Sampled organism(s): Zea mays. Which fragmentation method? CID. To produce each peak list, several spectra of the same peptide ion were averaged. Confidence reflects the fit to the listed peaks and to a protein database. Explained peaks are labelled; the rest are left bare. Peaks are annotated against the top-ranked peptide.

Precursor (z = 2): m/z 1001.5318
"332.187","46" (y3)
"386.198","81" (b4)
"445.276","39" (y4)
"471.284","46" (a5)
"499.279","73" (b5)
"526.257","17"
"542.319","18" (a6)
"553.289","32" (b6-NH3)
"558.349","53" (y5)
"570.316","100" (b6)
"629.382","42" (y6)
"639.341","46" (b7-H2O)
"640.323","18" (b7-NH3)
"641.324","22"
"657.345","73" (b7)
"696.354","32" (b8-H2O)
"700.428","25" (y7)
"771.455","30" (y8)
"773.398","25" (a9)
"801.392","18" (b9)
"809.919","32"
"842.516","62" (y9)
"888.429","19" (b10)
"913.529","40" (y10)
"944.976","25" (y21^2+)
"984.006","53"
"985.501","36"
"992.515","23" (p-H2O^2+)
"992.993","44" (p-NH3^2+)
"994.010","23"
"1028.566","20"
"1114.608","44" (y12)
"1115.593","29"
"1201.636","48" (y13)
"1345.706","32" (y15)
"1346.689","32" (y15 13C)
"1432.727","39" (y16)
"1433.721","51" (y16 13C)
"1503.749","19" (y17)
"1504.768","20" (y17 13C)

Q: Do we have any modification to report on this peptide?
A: No, there is none to report.

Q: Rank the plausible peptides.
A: ISNALASGSSSNAAAAALLANK
Probability: 0.99
Also possible: -

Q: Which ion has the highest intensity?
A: The ion b6 gives the peak at m/z 570.316; it corresponds to the first 6 residues (ISNALA), charge 1+.

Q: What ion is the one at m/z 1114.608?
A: It is y12 at m/z 1114.608: the last 12 residues (SNAAAAALLANK), charge 1+.

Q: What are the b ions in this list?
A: b4, b5, b6, b7, b9 and b10.

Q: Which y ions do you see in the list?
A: y3, y4, y5, y6, y7, y8, y9, y10, y12, y13, y15, y16, y17 and y21.